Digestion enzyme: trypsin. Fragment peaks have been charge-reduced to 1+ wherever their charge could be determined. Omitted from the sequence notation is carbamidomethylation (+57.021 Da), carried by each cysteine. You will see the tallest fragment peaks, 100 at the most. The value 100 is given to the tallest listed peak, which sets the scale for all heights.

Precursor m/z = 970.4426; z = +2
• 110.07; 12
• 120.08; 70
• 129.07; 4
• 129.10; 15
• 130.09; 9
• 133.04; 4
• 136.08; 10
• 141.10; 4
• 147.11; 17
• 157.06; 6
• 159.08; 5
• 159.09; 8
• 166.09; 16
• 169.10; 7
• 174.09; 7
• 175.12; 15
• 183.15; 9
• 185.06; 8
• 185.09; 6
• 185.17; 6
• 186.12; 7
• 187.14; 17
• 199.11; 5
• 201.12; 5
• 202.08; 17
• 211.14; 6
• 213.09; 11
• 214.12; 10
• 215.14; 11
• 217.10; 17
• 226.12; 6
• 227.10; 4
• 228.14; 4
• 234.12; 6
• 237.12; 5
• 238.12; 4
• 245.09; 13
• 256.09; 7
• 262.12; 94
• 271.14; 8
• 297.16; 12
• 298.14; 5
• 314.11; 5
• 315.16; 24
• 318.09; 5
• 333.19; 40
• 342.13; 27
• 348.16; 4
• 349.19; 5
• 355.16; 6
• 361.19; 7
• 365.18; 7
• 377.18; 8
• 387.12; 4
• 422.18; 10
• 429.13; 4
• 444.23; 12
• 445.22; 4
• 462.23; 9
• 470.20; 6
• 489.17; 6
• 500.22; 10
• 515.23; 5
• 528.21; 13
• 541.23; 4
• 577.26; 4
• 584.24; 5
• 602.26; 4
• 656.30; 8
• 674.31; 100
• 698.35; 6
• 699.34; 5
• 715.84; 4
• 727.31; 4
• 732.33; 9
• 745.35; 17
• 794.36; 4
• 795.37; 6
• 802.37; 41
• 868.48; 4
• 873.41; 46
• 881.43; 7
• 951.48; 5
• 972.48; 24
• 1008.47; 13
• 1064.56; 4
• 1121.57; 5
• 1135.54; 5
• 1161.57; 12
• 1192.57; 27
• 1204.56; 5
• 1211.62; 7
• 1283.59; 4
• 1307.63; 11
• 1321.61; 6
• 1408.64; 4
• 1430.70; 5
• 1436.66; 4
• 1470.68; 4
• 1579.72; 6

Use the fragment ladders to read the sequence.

Precursor m/z 970.4426, charge 2+, neutral mass 1938.871 Da.

y ladder as read from the C-terminus, with water plus a proton (19.018) as the base:
y1 147.11: +128.09 = K
y2 333.19: +186.08 = W
y3 462.23: +129.04 = E
y4 577.26: +115.03 = D
y5 674.31: +97.05 = P
y6 745.35: +71.04 = A
y7 802.37: +57.02 = G
y8 873.41: +71.04 = A
y9 972.48: +99.07 = V
y10 1135.54: +163.06 = Y
y11 1192.57: +57.03 = G
y12 1321.61: +129.04 = E
y13 1408.64: +87.03 = S
Gap between the last y ion and the whole peptide (MH+): 531.24 = a gap (residues unknown)

b-ion series, N-terminus onward, starting at 1.007 (a proton):
b2 262.12: +261.11 = a gap (could be F + N, in either order)
b3 361.19: +99.07 = V

Between the cleavages of b 361.19 and y 1408.64, by the precursor mass: 171.06 = a gap (could be G + N, in either order)

From these steps alone: [gap 261.11]V[gap 171.06]SEGYVAGAPDEWK.

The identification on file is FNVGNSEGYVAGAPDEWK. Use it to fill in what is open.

The gap of 261.11 is FN, calculated 261.111.
The gap of 171.06 is GN, calculated 171.064.
Calculated mass 1938.875 Da; observed 1938.871 Da.

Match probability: 99%
Peak assignments: immonium F at 120.08; internal-AG at 129.07; y1-H2O at 129.10; y1-NH3 at 130.09; immonium Y at 136.08; internal-AP-CO at 141.10; y1 at 147.11; immonium W at 159.09; internal-AP at 169.10; internal-NS-CO at 174.09; internal-PD-CO at 185.09; internal-NV-CO at 186.12; internal-NS at 202.08; internal-PD at 213.09; internal-NV at 214.12; internal-GAP at 226.12; internal-VAG at 228.14; a2 at 234.12; b2-NH3 at 245.09; b2 at 262.12; internal-NVG at 271.14; internal-AGAP at 297.16; y2 at 333.19; internal-PDE at 342.13; b3 at 361.19; y3-H2O at 444.23; y3 at 462.23; b5-NH3 at 515.23; internal-PDEW at 528.21; y4 at 577.26; b6-NH3 at 602.26; y5 at 674.31; y6 at 745.35; y7 at 802.37; y8 at 873.41; y9 at 972.48; y10 at 1135.54; y11 at 1192.57; y12 at 1321.61; y13 at 1408.64